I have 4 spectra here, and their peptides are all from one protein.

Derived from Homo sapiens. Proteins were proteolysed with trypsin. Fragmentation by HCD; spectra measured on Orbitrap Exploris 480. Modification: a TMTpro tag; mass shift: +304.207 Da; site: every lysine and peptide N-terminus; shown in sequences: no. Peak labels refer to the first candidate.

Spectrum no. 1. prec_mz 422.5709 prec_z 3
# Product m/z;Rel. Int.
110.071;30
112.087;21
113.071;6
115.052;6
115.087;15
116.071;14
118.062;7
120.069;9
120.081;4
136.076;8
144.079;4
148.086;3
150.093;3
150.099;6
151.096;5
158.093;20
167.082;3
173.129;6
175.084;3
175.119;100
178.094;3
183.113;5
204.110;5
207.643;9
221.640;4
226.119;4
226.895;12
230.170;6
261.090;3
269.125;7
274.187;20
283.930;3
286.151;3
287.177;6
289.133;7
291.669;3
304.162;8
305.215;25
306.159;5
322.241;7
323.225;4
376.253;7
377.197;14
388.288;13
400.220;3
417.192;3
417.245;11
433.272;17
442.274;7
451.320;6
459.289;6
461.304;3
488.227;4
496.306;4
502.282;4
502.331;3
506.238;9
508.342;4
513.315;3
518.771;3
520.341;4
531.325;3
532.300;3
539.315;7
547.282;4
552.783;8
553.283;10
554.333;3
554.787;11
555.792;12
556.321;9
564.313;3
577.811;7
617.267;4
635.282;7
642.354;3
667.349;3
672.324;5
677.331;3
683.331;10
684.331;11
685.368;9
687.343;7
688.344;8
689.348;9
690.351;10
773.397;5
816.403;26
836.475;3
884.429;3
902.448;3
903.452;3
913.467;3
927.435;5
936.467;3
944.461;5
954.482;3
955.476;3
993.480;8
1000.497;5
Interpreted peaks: {"y1 +R": 175.119, "y2 +E": 304.162, "y3 +L": 417.245, "y4++ +R": 287.177, "b1 +Q": 433.272, "b2 +M": 564.313, "y1-NH3": 158.093, "y2-H2O": 286.151, "y3-NH3": 400.220, "y4-NH3": 556.321, "y5-NH3": 685.368, "y6-NH3": 816.403, "b2-NH3": 547.282, "int(MER)": 417.192, "imm R-NH3": 112.087, "whole tag": 305.215}
Potential peptides:
1) QMERLER - 99%

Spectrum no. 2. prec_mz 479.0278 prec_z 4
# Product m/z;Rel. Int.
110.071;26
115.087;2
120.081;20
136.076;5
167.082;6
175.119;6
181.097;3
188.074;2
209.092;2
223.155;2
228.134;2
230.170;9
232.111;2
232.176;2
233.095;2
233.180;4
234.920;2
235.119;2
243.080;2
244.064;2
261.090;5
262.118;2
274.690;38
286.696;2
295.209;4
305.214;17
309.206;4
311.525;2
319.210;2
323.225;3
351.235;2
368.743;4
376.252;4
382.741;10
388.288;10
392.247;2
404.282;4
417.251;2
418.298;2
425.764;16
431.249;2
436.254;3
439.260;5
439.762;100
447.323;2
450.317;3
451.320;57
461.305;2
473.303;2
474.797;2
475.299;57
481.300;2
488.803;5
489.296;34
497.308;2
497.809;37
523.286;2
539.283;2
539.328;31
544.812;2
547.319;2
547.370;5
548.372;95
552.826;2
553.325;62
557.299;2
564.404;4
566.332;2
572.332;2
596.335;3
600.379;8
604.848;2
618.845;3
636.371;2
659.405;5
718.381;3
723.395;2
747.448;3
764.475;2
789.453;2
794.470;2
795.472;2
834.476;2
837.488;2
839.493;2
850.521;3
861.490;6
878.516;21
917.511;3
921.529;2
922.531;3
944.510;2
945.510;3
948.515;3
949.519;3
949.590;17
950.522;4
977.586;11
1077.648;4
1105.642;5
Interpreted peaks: {"y1 +K": 451.320, "y2 +P": 548.372, "y2++": 274.690, "b3++ +RGV": 309.206, "b4 +F": 764.475, "b4++": 382.741, "b5 +N": 878.516, "b5++": 439.762, "b6 +V": 977.586, "b6++": 489.296, "b7 +Q": 1105.642, "b7++": 553.325, "b8++ +M": 618.845, "y3-H2O": 659.405, "y10-NH3++": 718.381, "b3-NH3": 600.379, "b4-NH3": 747.448, "b5-NH3": 861.490, "b5-NH3++": 431.249, "b7-NH3++": 544.812, "a5": 850.521, "a6": 949.590, "a7": 1077.648, "int(VQ)": 228.134, "int(ME-CO)": 233.095, "int(ME-H2O)": 243.080, "int(ME)": 261.090, "int(FN)": 262.118, "imm F": 120.081, "whole tag": 305.214}
Potential peptides:
1) RGVFNVQMEPK - 99%

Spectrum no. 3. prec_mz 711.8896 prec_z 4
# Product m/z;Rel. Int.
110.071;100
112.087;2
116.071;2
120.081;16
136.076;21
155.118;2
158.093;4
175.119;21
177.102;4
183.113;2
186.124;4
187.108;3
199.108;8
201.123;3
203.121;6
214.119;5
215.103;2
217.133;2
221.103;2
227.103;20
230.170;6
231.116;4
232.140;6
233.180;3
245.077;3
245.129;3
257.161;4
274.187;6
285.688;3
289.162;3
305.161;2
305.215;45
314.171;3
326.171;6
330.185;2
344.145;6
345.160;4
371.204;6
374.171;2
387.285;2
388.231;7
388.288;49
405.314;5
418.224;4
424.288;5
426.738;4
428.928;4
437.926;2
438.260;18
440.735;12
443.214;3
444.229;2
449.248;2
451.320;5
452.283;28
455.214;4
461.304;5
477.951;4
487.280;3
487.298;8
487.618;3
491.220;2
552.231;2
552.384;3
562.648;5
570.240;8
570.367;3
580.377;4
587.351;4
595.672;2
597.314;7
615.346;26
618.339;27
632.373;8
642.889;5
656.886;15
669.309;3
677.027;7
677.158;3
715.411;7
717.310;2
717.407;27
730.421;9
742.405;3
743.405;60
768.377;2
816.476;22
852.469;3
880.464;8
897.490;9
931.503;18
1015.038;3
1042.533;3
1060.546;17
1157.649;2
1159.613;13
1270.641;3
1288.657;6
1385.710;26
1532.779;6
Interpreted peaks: {"y1 +R": 175.119, "y2 +V": 274.187, "y3 +N": 388.231, "y4 +V": 487.298, "y5 +M": 618.339, "y6 +V": 717.407, "y7 +V": 816.476, "y8 +D": 931.503, "y9 +E": 1060.546, "y10 +V": 1159.613, "y11 +E": 1288.657, "y12 +P": 1385.710, "y13 +F": 1532.779, "b1 +F": 452.283, "b2 +Y": 615.346, "b3 +Q": 743.405, "b4 +H": 880.464, "b4++": 440.735, "b5++ +K": 656.886, "b5+++": 438.260, "b6++ +F": 730.421, "b6+++": 487.280, "b8+++ +PE": 562.648, "b9+++ +V": 595.672, "b11++ +ED": 1015.038, "b11+++": 677.027, "y1-NH3": 158.093, "y2-NH3": 257.161, "y3-NH3": 371.204, "y9-H2O": 1042.533, "y11-H2O": 1270.641, "a1": 424.288, "a2": 587.351, "a3": 715.411, "a4": 852.469, "int(VN-CO)": 186.124, "int(DV-CO)": 187.108, "int(PE-CO)": 199.108, "int(VM-CO)": 203.121, "int(VN)": 214.119, "int(DV)": 215.103, "int(FP-CO)": 217.133, "int(PE)": 227.103, "int(VM)": 231.116, "int(ED)": 245.077, "int(FP)": 245.129, "int(DVV)": 314.171, "int(PEV)": 326.171, "int(VVM)": 330.185, "int(VED)": 344.145, "int(MVN)": 345.160, "int(FPE)": 374.171, "int(VEDV)": 443.214, "int(VMVN)": 444.229, "int(PEVE)": 455.214, "int(KF-CO)": 552.384, "int(PEVED)": 570.240, "int(HK)": 570.367, "int(KF)": 580.377, "int(PEVEDV)": 669.309, "imm H": 110.071, "imm R-NH3": 112.087, "imm F": 120.081, "imm Y": 136.076, "whole tag": 305.215, "b6+++ isotope": 487.618}
Potential peptides:
1) FYQHKFPEVEDVVMVNVR - 99%

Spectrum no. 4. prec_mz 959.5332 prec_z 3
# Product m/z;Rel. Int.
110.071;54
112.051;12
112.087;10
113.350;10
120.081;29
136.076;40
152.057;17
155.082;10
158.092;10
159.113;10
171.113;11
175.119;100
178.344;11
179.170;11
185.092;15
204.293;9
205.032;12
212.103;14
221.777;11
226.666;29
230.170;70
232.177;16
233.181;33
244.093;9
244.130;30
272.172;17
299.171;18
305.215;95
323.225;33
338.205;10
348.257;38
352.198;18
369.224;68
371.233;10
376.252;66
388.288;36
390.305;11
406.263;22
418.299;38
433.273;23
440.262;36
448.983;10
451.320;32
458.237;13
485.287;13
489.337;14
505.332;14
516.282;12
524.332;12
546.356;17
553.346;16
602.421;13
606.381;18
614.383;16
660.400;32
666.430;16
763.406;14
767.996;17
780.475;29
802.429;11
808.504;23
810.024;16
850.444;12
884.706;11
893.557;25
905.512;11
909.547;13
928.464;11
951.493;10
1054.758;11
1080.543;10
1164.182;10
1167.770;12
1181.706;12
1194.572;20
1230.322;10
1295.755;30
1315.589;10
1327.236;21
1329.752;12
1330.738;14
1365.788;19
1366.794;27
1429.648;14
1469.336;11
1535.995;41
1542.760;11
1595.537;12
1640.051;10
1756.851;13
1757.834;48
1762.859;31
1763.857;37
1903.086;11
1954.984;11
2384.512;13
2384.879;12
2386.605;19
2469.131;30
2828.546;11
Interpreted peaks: {"y1 +R": 175.119, "y2 +P": 272.172, "y3 +P": 369.224, "y4 +A": 440.262, "y5 +I": 553.346, "y6 +L": 666.430, "y7 +N": 780.475, "y8 +I": 893.557, "y11 +PIK": 1535.995, "b1 +A": 376.252, "b2 +G": 433.273, "b3 +L": 546.356, "b4 +N": 660.400, "b5 +C": 763.406, "b6 +S": 850.444, "b7 +T": 951.493, "b9 +EN": 1194.572, "y1-NH3": 158.092, "y3-NH3": 352.198, "a1": 348.257, "imm R-NH3": 112.087, "whole tag": 305.215}
Potential peptides:
1) AGLNCSTENM[Oxidation]PIKINLIAPPR - 99%

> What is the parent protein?
Eukaryotic translation initiation factor 2 subunit 1 (EIF2S1, P05198).

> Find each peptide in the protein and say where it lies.
FYQHKFPEVEDVVMVNVR (8-25), AGLNCSTENMPIKINLIAPPR (214-234), RGVFNVQMEPK (266-276), QMERLER (289-295).

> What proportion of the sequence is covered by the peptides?
They cover 18% of the protein, 57 of its 315 residues.